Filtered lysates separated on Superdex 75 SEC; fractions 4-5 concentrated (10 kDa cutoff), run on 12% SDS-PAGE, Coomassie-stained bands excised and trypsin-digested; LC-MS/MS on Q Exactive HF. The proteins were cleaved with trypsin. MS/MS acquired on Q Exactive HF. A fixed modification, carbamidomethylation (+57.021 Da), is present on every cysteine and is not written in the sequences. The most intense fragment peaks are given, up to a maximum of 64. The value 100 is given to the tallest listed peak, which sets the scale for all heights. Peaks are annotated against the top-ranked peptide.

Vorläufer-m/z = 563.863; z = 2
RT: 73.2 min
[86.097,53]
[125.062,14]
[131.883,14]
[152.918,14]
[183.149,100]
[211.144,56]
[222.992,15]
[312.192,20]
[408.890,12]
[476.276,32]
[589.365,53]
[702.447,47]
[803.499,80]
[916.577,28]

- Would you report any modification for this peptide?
  Modifications to report: none.

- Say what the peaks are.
  * 476.276 = y4
* 589.365 = y5
* 702.447 = y6
* 803.499 = y7
* 916.577 = y8
* 211.144 = b2
* 183.149 = a2
* 312.192 = int. PLT
* 86.097 = imm L/I

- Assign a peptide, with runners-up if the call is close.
  LPLTLITVTR 99%